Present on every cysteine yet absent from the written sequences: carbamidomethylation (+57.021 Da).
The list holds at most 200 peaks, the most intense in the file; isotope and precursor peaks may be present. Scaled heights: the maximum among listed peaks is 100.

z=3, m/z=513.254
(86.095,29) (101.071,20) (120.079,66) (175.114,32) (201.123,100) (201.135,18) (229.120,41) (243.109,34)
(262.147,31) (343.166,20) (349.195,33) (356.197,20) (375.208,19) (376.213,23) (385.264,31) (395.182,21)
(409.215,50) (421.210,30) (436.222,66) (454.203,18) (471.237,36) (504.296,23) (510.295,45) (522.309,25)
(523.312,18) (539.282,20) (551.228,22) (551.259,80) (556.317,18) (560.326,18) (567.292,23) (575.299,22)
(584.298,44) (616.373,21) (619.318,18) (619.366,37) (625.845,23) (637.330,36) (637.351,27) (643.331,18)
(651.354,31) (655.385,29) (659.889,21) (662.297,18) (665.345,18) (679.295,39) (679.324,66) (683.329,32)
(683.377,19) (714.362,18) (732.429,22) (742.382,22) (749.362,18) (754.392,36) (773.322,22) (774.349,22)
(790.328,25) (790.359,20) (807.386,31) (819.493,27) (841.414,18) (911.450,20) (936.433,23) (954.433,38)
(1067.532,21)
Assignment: DLNQLFQQDSSSR (0.99)
Theoretical neutral mass: 1536.7168 Da | Share of listed intensity explained: 35% | Bond coverage: 7 of 12 | Source protein: ELKS/Rab6-interacting/CAST family member 1 (ERC1, Q8IUD2) | Residues whose order the peaks leave open: D1-L2, F6-Q7, Q8-D9, S12-R13
Identified fragments:
* 262.147 = y2
* 436.222 = y4
* 679.295 = y6
* 954.433 = y8
* 1067.532 = y9
* 229.120 = b2
* 343.166 = b3
* 584.298 = b5
* 790.328 = y7-NH3
* 395.182 = y7-H2O++
* 936.433 = y8-H2O
* 454.203 = b4-NH3
* 714.362 = b6-NH3
* 841.414 = b7-H2O
* 201.123 = a2
* 556.317 = a5
* 356.197 = LNQ internal
* 86.095 = L/I immonium
* 101.071 = Q immonium
* 120.079 = F immonium

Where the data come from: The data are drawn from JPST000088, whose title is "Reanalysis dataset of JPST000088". Sample organism: Homo sapiens. Digestion of the proteins employed trypsin. Measured on TripleTOF 5600.